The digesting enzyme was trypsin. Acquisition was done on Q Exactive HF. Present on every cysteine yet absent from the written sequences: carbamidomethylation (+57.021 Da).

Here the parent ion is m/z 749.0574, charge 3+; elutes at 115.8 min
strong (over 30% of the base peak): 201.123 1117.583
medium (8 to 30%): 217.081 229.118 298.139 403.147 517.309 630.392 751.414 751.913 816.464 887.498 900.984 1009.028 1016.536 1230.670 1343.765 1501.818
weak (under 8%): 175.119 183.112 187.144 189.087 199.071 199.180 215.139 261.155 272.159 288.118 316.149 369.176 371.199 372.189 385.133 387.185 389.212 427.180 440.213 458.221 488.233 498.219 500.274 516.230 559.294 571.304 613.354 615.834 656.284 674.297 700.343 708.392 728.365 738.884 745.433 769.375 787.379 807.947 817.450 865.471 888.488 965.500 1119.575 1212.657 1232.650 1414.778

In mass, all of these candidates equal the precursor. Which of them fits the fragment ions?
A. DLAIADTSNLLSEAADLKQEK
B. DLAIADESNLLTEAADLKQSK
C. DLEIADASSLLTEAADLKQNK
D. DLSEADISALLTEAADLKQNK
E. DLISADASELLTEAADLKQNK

DLSEADISALLTEAADLKQNK, labeled D. A count of matched b and y ions gives 4 for A, 2 for B, 15 for C, 24 for D and 16 for E.

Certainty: 99%
Fragment assignments: internal-LT-CO = 187.144, internal-SE-CO = 189.087, internal-SE-H2O = 199.071, a2 = 201.123, internal-LT = 215.139, internal-SE = 217.081, b2 = 229.118, y2 = 261.155, internal-ISA = 272.159, internal-SEA = 288.118, b3-H2O = 298.139, b3 = 316.149, y3-NH3 = 372.189, internal-ADIS = 387.185, y3 = 389.212, internal-SEAD = 403.147, b4-H2O = 427.180, a5 = 488.233, b5-H2O = 498.219, y4-NH3 = 500.274, b5 = 516.230, y4 = 517.309, y10²⁺ = 559.294, y11²⁺ = 615.834, y5 = 630.392, y6 = 745.433, y14²⁺ = 751.414, y14²⁺ iso1 = 751.913, y15²⁺ = 807.947, y7 = 816.464, y16²⁺ = 865.471, y8 = 887.498, y17²⁺ = 900.984, y18²⁺ = 965.500, y19²⁺ = 1009.028, y9 = 1016.536, y10 = 1117.583, y11-H2O = 1212.657, y11 = 1230.670, y12 = 1343.765, y13 = 1414.778, y14 = 1501.818